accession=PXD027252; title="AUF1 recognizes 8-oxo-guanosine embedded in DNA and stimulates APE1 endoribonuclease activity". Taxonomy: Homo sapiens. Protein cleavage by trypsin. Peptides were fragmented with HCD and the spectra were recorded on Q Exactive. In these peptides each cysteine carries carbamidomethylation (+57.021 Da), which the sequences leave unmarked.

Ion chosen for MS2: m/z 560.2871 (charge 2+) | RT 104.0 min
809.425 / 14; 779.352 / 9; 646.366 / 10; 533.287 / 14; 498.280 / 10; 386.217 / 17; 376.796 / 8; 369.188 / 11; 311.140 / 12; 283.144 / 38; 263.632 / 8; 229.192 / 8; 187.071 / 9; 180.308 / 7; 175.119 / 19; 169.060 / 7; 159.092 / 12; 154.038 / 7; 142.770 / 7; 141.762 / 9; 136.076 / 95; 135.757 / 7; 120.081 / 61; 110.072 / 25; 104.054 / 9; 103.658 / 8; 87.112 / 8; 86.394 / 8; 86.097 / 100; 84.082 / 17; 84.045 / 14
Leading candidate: YFYLFPNR
Match confidence: confident
PTMs: none | Chemical formula: C57H74N12O12 | Calculated mass: 1118.5549 Da | Mass error: +4.2 ppm | Observed mass: 1118.560 Da
Annotated peaks:
809.425 / 14 y6; 779.352 / 9 unassigned; 646.366 / 10 y5; 533.287 / 14 y4; 498.280 / 10 unassigned; 386.217 / 17 y3; 376.796 / 8 unassigned; 369.188 / 11 y3-NH3; 311.140 / 12 b2; 283.144 / 38 a2; 263.632 / 8 unassigned; 229.192 / 8 unassigned; 187.071 / 9 unassigned; 180.308 / 7 unassigned; 175.119 / 19 y1; 169.060 / 7 unassigned; 159.092 / 12 unassigned; 154.038 / 7 unassigned; 142.770 / 7 unassigned; 141.762 / 9 unassigned; 136.076 / 95 imm. Y; 135.757 / 7 unassigned; 120.081 / 61 imm. F; 110.072 / 25 unassigned; 104.054 / 9 unassigned; 103.658 / 8 unassigned; 87.112 / 8 unassigned; 86.394 / 8 unassigned; 86.097 / 100 imm. L/I; 84.082 / 17 unassigned; 84.045 / 14 unassigned